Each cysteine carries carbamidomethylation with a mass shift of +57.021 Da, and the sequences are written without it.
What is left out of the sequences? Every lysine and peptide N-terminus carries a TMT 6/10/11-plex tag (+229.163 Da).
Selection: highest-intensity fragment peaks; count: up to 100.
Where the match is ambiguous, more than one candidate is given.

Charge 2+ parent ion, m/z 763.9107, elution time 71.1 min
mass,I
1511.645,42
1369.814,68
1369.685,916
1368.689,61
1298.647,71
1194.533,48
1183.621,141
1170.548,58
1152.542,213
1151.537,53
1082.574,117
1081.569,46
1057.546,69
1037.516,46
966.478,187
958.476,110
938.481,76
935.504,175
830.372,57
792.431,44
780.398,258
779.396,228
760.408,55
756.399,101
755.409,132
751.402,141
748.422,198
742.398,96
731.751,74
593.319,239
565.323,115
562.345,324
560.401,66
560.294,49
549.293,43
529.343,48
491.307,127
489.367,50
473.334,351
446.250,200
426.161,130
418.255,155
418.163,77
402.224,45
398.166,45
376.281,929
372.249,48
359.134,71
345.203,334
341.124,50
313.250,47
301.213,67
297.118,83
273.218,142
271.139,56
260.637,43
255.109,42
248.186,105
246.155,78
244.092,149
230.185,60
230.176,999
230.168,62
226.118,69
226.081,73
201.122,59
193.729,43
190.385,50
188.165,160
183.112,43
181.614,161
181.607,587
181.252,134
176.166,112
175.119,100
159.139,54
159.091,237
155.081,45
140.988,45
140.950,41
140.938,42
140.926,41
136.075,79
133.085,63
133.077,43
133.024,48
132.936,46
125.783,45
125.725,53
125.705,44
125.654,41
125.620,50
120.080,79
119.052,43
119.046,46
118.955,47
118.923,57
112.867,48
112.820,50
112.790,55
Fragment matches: 376.281 (y1), 491.307 (y2), 562.345 (y3), 748.422 (y4), 1081.569 (y6), 345.203 (b1), 446.250 (b2), 593.319 (b3), 779.396 (b4), 1151.537 (b7), 418.255 (a2), 565.323 (a3), 751.402 (a4), 755.409 (precursor-NH3++), 120.080 (F immonium), 159.091 (W immonium)
First choice: DTFWWADK 99%
Modifications: only the fixed ones; Formula: C68[13C]8H105N13[15N]2O18; Calculated mass: 1525.7971 Da; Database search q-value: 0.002; Source protein: Phosphoenolpyruvate carboxykinase (ATP) (pckA, Q8X733); Protein positions: 80-87; Observed mass: 1525.807 Da; Residues whose order the peaks leave open: none

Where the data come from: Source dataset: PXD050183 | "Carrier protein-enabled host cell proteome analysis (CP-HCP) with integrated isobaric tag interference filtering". Sample species: Escherichia coli. The sample: strain: DH5-alpha; material: cell lysate digest; medium: LB broth. The digest was prepared with trypsin. Measured on Orbitrap Fusion (HCD).